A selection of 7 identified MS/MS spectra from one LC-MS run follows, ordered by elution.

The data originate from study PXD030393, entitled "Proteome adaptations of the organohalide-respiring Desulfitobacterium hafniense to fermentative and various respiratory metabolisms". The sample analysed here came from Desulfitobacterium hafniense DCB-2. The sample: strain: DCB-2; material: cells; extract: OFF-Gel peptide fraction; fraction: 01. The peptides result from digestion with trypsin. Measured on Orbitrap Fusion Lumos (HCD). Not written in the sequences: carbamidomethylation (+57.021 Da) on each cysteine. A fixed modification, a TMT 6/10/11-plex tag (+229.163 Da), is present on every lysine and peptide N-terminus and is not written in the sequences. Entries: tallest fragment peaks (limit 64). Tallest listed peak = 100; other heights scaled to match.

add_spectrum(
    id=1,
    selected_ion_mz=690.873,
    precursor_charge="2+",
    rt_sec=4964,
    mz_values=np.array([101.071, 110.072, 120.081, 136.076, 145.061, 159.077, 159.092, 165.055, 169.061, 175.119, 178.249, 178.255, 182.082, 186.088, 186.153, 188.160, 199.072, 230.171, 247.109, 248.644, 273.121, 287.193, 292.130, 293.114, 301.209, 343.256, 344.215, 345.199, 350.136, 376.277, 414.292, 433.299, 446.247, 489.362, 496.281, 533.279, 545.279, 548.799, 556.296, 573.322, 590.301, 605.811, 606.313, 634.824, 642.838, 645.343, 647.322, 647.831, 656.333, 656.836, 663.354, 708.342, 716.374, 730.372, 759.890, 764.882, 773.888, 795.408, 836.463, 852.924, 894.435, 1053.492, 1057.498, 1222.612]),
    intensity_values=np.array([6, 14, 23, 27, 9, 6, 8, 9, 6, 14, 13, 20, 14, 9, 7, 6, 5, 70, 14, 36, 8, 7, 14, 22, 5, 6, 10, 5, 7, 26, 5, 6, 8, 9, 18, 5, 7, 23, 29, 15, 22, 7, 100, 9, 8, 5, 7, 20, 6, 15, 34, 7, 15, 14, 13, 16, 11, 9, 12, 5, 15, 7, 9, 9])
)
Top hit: AEDYLASLNR
Confidence in the match: probable, 90%
Modifications: only the fixed ones | Formula: C57[13C]4H98N15[15N]O20 | Backbone bonds with an ion: 4 of 9 | Source protein: Heme chaperone HemW (Dhaf_4306, B8FUP1) | Protein's organism: Desulfitobacterium hafniense
Peaks accounted for: 136.076 -> imm(Y); 175.119 -> y1; 230.171 -> cleaved tag; 301.209 -> b1; 545.279 -> b3; 708.342 -> b4; 836.463 -> y7

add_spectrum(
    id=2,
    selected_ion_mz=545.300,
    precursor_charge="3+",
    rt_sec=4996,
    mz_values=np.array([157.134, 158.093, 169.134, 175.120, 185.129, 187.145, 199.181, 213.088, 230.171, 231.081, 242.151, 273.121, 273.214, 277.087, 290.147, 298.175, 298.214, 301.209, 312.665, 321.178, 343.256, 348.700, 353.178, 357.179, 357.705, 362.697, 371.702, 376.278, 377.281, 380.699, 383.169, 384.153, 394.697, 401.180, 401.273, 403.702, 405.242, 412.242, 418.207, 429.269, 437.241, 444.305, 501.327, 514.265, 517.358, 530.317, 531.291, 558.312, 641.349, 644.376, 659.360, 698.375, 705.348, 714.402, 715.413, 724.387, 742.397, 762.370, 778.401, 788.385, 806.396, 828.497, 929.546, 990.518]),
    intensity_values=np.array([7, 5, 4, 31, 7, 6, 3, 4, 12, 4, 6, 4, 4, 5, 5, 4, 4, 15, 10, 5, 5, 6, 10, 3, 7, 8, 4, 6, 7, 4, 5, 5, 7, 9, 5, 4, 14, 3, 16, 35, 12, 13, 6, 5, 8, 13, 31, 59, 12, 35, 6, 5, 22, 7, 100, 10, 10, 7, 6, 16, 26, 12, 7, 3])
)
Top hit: AQEM(+15.99)TIALLQDR
Confidence in the match: confident, 99%
Modifications: oxidation on M4 | Formula: C66[13C]4H121N18[15N]O23S | Backbone bonds with an ion: 11 of 11 | Source protein: Uncharacterized protein (Dhaf_2990, B8FYU0) | Protein's organism: Desulfitobacterium hafniense
Peaks accounted for: 157.134 -> int IA-CO; 158.093 -> y1-NH3; 175.120 -> y1; 185.129 -> int IA; 230.171 -> cleaved tag; 242.151 -> int LQ; 273.121 -> y2-NH3; 273.214 -> a1; 277.087 -> int EM(+15.99); 290.147 -> y2; 298.214 -> int IAL; 301.209 -> b1; 357.179 -> int LQD; 401.180 -> y3-NH3; 401.273 -> a2; 412.242 -> b2-NH3; 418.207 -> y3; 429.269 -> b2; 514.265 -> y4-NH3; 530.317 -> a3; 531.291 -> y4; 558.312 -> b3; 641.349 -> b4-CH4SO; 644.376 -> y5; 705.348 -> b4; 715.413 -> y6; 742.397 -> b5-CH4SO; 778.401 -> a5; 788.385 -> b5-H2O; 806.396 -> b5; 828.497 -> y7; 929.546 -> y8; 990.518 -> b7

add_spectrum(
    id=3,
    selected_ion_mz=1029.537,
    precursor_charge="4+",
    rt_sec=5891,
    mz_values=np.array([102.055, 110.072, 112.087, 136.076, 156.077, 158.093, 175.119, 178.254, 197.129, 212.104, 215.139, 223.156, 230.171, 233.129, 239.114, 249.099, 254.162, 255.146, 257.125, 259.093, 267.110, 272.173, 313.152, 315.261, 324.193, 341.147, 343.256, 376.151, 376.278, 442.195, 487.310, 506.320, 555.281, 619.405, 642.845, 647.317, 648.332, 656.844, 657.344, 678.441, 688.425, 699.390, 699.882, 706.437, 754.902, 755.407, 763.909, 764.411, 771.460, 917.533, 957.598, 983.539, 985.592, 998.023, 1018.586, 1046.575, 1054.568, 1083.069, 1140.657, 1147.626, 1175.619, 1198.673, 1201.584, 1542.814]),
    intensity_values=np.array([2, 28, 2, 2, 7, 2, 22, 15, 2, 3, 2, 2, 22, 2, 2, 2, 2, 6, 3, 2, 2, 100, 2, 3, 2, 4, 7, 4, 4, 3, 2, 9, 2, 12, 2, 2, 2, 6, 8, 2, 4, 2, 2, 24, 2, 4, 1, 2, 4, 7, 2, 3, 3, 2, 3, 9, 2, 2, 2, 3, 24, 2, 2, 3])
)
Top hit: LYLSPNEEHITIANVEKPDEYPSQELPYDPR
Confidence in the match: probable, 90%
Modifications: only the fixed ones | Formula: C180[13C]8H286N42[15N]2O59 | Backbone bonds with an ion: 13 of 30 | Source protein: DUF1156 domain-containing protein (Dhaf_0638, B8FV57) | Protein's organism: Desulfitobacterium hafniense
Peaks accounted for: 102.055 -> imm(E); 110.072 -> imm(H); 112.087 -> imm(R-NH3); 136.076 -> imm(Y); 158.093 -> y1-NH3; 175.119 -> y1; 197.129 -> int IT-H2O; 212.104 -> int PN; 215.139 -> int IT; 230.171 -> cleaved tag; 239.114 -> int EH-CO; 249.099 -> int EH-H2O; 254.162 -> y2-H2O; 255.146 -> y2-NH3; 259.093 -> int EE; 267.110 -> int EH; 272.173 -> y2; 313.152 -> int PSQ; 315.261 -> a1; 341.147 -> int PNE; 343.256 -> b1; 376.151 -> int PYD; 442.195 -> int PSQE; 487.310 -> int EK; 506.320 -> b2; 555.281 -> int PSQEL; 619.405 -> b3; 647.317 -> y5; 648.332 -> b9-NH3++; 656.844 -> b9++; 657.344 -> b9++ 13C; 678.441 -> a4; 688.425 -> b4-H2O; 699.390 -> int EKPD; 706.437 -> b4; 754.902 -> b11-H2O++; 755.407 -> b11-H2O++ 13C; 763.909 -> b11++; 764.411 -> b11++ 13C; 917.533 -> b6; 1018.586 -> a7; 1046.575 -> b7; 1147.626 -> a8; 1175.619 -> b8; 1201.584 -> y10

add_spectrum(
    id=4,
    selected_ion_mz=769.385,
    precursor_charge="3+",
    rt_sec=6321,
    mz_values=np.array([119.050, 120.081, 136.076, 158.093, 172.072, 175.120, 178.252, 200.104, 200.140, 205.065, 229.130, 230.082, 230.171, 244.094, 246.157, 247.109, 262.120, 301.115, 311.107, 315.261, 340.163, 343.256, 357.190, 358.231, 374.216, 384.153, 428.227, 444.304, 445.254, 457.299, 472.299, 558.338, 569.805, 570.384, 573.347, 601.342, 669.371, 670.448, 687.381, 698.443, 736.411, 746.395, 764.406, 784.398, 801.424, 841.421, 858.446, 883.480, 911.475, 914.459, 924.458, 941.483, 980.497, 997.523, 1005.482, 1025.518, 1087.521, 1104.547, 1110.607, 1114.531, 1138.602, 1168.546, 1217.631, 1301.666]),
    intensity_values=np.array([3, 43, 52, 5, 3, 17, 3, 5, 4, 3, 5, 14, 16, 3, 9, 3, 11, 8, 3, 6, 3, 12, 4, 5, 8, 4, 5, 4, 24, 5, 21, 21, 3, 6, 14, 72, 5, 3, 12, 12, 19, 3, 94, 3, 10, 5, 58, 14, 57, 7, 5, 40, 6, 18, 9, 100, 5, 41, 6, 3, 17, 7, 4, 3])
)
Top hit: LEEYFNIYM(+15.99)GNEIAQAR
Confidence in the match: confident, 99%
Modifications: oxidation on M9 | Formula: C100[13C]4H157N24[15N]O32S | Backbone bonds with an ion: 16 of 16 | Source protein: NADH-quinone oxidoreductase subunit D (nuoD, Q24UB8) | Protein's organism: Desulfitobacterium hafniense
Peaks accounted for: 120.081 -> imm(F); 136.076 -> imm(Y); 158.093 -> y1-NH3; 172.072 -> int GN; 175.120 -> y1; 200.104 -> int AQ; 205.065 -> int M(+15.99)G; 229.130 -> y2-NH3; 230.171 -> cleaved tag; 244.094 -> int NE; 246.157 -> y2; 262.120 -> int FN; 301.115 -> int GNE; 311.107 -> int YM(+15.99); 315.261 -> a1; 343.256 -> b1; 357.190 -> y3-NH3; 374.216 -> y3; 428.227 -> y4-NH3; 444.304 -> a2; 445.254 -> y4; 472.299 -> b2; 558.338 -> y5; 573.347 -> a3; 601.342 -> b3; 669.371 -> y6-H2O; 687.381 -> y6; 736.411 -> a4; 746.395 -> b4-H2O; 764.406 -> b4; 784.398 -> y7-NH3; 801.424 -> y7; 841.421 -> y8-NH3; 858.446 -> y8; 883.480 -> a5; 911.475 -> b5; 941.483 -> y9-CH4SO; 997.523 -> a6; 1005.482 -> y9; 1025.518 -> b6; 1104.547 -> y10-CH4SO; 1110.607 -> a7; 1138.602 -> b7; 1168.546 -> y10; 1217.631 -> y11-CH4SO; 1301.666 -> b8

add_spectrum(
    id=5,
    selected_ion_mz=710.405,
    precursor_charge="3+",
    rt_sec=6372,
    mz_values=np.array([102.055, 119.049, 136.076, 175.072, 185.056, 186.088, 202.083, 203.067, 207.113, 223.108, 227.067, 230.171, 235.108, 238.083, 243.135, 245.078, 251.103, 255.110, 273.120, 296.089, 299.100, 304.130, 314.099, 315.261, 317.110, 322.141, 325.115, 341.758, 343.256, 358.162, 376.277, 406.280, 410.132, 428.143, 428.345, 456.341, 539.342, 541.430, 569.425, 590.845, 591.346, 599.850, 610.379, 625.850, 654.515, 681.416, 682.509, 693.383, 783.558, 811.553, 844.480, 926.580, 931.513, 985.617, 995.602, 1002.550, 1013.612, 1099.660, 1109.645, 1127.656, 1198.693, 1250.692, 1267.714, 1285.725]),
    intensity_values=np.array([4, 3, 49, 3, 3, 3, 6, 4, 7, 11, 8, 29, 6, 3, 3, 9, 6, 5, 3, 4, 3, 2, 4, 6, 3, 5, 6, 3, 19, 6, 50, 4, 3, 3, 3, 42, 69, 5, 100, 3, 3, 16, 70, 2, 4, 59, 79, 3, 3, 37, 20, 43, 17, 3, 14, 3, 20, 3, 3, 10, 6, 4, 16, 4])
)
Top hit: LLLIEDSNASYAAYK
Confidence in the match: confident, 99%
Modifications: only the fixed ones | Formula: C92[13C]8H159N19[15N]2O29 | Backbone bonds with an ion: 14 of 14 | Source protein: Extracellular solute-binding protein family 5 (Dhaf_3016, B8FZX8) | Protein's organism: Desulfitobacterium hafniense
Peaks accounted for: 102.055 -> imm(E); 136.076 -> imm(Y); 175.072 -> int DS-CO; 185.056 -> int DS-H2O; 186.088 -> int NA; 202.083 -> int SN; 203.067 -> int DS; 207.113 -> int YA-CO; 223.108 -> int SY-CO; 227.067 -> int ED-H2O; 230.171 -> cleaved tag; 235.108 -> int YA; 243.135 -> int IE; 245.078 -> int ED; 251.103 -> int SY; 255.110 -> int SNA-H2O; 273.120 -> int SNA; 299.100 -> int DSN-H2O; 304.130 -> int ASY-H2O; 315.261 -> a1; 317.110 -> int DSN; 322.141 -> int ASY; 343.256 -> b1; 358.162 -> int IED; 376.277 -> y1; 428.345 -> a2; 456.341 -> b2; 539.342 -> y2; 541.430 -> a3; 569.425 -> b3; 610.379 -> y3; 654.515 -> a4; 681.416 -> y4; 682.509 -> b4; 783.558 -> a5; 811.553 -> b5; 844.480 -> y5; 926.580 -> b6; 931.513 -> y6; 985.617 -> a7; 995.602 -> b7-H2O; 1002.550 -> y7; 1013.612 -> b7; 1099.660 -> a8; 1109.645 -> b8-H2O; 1127.656 -> b8; 1198.693 -> b9; 1267.714 -> b10-H2O; 1285.725 -> b10

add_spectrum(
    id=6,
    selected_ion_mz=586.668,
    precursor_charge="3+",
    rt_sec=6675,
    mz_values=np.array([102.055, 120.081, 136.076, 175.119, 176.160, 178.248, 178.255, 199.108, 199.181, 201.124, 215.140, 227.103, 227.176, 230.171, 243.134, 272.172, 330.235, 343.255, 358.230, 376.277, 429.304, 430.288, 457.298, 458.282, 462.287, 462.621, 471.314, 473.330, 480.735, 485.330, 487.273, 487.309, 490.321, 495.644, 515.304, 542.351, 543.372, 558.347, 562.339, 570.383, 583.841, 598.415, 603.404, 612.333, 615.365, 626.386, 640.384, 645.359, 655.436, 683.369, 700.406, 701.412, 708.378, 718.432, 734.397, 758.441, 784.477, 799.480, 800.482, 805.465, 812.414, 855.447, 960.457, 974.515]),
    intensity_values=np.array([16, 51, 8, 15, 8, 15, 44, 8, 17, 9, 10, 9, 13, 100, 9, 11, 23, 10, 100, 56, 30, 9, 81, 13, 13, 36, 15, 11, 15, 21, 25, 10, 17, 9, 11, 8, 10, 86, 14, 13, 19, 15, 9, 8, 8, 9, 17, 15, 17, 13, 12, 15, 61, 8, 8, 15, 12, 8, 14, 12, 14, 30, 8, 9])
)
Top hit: VVGLGESELEEVLR
Confidence in the match: probable, 90%
Modifications: only the fixed ones | Formula: C74[13C]4H133N18[15N]O26 | Backbone bonds with an ion: 7 of 13 | Source protein: Putative competence-damage inducible protein (cinA, B8G081) | Protein's organism: Desulfitobacterium hafniense
Peaks accounted for: 102.055 -> imm(E); 175.119 -> y1; 230.171 -> cleaved tag; 485.330 -> b3; 598.415 -> b4; 645.359 -> y5; 655.436 -> b5; 758.441 -> y6; 784.477 -> b6; 974.515 -> y8
Probable second peptide in the scan: SIYDFVSDLNK [z=3] - 376.277 -> y1; 430.288 -> b2; 490.321 -> y2; 603.404 -> y3; 708.378 -> b4; 718.432 -> y4; 805.465 -> y5; 855.447 -> b5

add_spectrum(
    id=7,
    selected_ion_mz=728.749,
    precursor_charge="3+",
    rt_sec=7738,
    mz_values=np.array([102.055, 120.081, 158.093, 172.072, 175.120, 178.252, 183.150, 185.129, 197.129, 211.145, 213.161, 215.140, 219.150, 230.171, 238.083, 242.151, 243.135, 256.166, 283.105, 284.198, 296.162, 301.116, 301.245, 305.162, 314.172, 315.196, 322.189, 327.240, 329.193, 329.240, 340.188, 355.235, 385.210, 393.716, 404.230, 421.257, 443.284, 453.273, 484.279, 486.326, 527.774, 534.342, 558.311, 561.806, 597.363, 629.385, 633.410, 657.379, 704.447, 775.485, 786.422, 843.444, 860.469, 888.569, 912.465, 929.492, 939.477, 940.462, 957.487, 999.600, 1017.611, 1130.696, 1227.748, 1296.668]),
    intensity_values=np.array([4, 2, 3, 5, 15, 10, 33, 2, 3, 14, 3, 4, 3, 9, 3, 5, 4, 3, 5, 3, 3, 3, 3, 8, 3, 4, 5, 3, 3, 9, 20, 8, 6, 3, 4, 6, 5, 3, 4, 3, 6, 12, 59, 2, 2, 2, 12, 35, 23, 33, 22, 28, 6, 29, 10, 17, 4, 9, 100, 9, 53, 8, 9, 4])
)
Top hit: VNDVEGNPIEIAAVIVFR
Confidence in the match: confident, 99%
Modifications: only the fixed ones | Formula: C96[13C]4H163N24[15N]O29 | Backbone bonds with an ion: 17 of 17 | Source protein: Band 7 protein (Dhaf_0786, B8FWW4) | Protein's organism: Desulfitobacterium hafniense
Peaks accounted for: 102.055 -> imm(E); 120.081 -> imm(F); 158.093 -> y1-NH3; 172.072 -> int GN; 175.120 -> y1; 183.150 -> int PI-CO; 185.129 -> int IA; 211.145 -> int PI; 213.161 -> int VI; 215.140 -> int IE-CO; 230.171 -> cleaved tag; 242.151 -> int AAV; 243.135 -> int IE; 256.166 -> int IAA; 283.105 -> int EGN-H2O; 284.198 -> int AVI; 296.162 -> int EIA-H2O; 301.116 -> int EGN; 301.245 -> a1; 305.162 -> y2-NH3; 314.172 -> int EIA; 322.189 -> y2; 329.240 -> b1; 340.188 -> int PIE; 355.235 -> int IAAV; 385.210 -> int EIAA; 404.230 -> y3-NH3; 421.257 -> y3; 443.284 -> b2; 453.273 -> int PIEI; 534.342 -> y4; 558.311 -> b3; 629.385 -> a4; 633.410 -> y5; 657.379 -> b4; 704.447 -> y6; 775.485 -> y7; 786.422 -> b5; 843.444 -> b6; 888.569 -> y8; 929.492 -> a7; 939.477 -> b7-H2O; 940.462 -> b7-NH3; 957.487 -> b7; 999.600 -> y9-H2O; 1017.611 -> y9; 1130.696 -> y10; 1227.748 -> y11; 1296.668 -> b10